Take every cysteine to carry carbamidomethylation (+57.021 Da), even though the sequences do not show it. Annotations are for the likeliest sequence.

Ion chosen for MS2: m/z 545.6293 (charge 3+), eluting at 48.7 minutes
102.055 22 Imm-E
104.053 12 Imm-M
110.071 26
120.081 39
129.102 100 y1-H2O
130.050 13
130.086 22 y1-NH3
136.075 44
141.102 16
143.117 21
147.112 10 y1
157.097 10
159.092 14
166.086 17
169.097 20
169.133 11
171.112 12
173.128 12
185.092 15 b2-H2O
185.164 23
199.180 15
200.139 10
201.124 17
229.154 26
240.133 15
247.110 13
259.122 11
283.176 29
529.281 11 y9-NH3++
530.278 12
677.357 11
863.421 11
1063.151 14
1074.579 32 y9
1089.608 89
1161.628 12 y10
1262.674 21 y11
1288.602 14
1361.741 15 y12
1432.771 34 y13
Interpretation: TTAVTSPMKEVTLEK [90%]
Mods: none; Error: +3.9 ppm; Intensity explained: 35%; Bond coverage: 6 of 14; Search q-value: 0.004

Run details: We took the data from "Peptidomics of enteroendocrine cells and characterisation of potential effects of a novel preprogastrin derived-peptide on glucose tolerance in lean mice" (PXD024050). Sample from Mus musculus. Digestion protocol: none (no protease). Measured on Q Exactive.